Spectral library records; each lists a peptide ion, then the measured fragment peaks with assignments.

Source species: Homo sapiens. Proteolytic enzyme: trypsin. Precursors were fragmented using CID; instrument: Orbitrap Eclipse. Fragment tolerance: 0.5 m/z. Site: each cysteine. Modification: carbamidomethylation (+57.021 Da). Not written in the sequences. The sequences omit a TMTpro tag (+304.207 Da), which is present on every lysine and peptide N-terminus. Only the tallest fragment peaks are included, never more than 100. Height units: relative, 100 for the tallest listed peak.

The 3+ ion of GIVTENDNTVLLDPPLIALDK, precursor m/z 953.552
759.48 100.0
585.93 96.9 = y8++
665.50 72.1 = b10-H2O++
1170.75 70.7 = y8
731.10 60.3 = b11++
1688.93 54.8 = b13
823.90 43.8
1285.79 42.6 = y9
767.51 40.8
787.59 36.8 = b12++
856.50 33.8 = y13++
1027.62 32.0
451.30 29.9 = y1
935.50 29.7
1078.85 27.8
870.94 27.5
615.94 25.3
674.45 22.9 = b10++
750.53 22.3 = y4
1690.05 21.8 = b13 M+1
1171.73 20.8 = y8 M+1
861.69 20.6
1054.86 19.9
624.84 18.9
1055.59 18.6
863.56 17.5 = y5
860.46 16.8
1286.79 16.3 = y9 M+1
867.67 15.7
918.36 15.5
1573.90 15.1 = b12
1347.73 14.6 = b10
837.12 14.4
866.40 13.9
1147.86 13.7
679.43 13.2 = y3
852.32 13.0
727.29 12.8
769.64 12.6
566.36 12.6 = y2
662.42 12.4 = y3-NH3
1005.48 12.4
936.34 12.2
893.31 12.2
859.27 12.1
756.52 12.0 = y11++
838.63 11.9
836.05 11.7
732.14 11.7
874.66 11.4
917.22 11.3
824.51 11.2
1195.35 11.0
921.52 11.0
1097.90 10.9
889.70 10.5
643.18 10.5
1204.18 10.5
778.67 10.2
721.77 10.2
903.97 10.1
927.48 10.1
932.20 10.1
911.87 9.9
720.39 9.7
749.54 9.7
1048.70 9.6
1065.69 9.6
574.41 9.6 = b3
799.38 9.5
565.33 9.4
1043.09 9.3
909.31 9.3
822.50 9.3
1239.88 9.0
894.29 9.0
919.53 8.9
1177.55 8.9
784.74 8.8
926.62 8.5
1099.03 8.4
1169.47 8.3
896.57 8.3
886.96 8.3
851.40 8.2
1079.61 8.2
751.47 8.1 = y4 M+1
797.23 8.1
1112.22 8.1
1248.66 8.0 = b9
839.88 8.0
1205.26 7.9
651.48 7.8
1077.74 7.7
1091.32 7.6
661.37 7.6 = y3-H2O
1085.39 7.6
1045.66 7.5
827.37 7.5
1160.75 7.4
Estimated probability: 99%